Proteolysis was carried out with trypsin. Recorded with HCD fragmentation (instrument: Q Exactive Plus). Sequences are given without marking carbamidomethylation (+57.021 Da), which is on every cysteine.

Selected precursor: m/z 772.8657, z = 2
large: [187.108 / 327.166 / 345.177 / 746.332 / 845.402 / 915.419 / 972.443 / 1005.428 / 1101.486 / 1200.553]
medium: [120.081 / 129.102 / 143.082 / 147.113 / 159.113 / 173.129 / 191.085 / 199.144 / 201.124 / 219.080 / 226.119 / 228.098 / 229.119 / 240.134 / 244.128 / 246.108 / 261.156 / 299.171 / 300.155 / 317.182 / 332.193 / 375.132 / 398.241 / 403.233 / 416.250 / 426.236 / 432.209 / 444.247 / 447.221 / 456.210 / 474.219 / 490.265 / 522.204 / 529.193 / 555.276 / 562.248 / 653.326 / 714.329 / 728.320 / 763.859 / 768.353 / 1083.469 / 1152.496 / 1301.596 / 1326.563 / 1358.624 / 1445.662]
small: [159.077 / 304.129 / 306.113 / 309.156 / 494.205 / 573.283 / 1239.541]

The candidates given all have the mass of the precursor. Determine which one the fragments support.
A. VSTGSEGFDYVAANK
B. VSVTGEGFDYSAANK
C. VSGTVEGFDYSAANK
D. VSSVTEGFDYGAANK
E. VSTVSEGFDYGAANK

C, sequence VSGTVEGFDYSAANK.

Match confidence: almost certain
Explained peaks:
imm(F): 120.081
y1-18: 129.102
int AA: 143.082
y1: 147.113
int GT: 159.077
a2: 159.113
int TV-28: 173.129
b2: 187.108
int TV: 201.124
b3-18: 226.119
int SGT-18: 228.098
int VE: 229.119
b3: 244.128
int SGT: 246.108
y2: 261.156
a4: 317.182
b4-18: 327.166
y3: 332.193
b4: 345.177
y4: 403.233
a5: 416.250
b5-18: 426.236
b5: 444.247
y5: 490.265
b6-18: 555.276
b6: 573.283
y6: 653.326
y14-18^2+: 714.329
precursor-18^2+: 763.859
y7: 768.353
y8: 915.419
y9: 972.443
y10-18: 1083.469
y10: 1101.486
y11: 1200.553
y12: 1301.596
y13: 1358.624
y14: 1445.662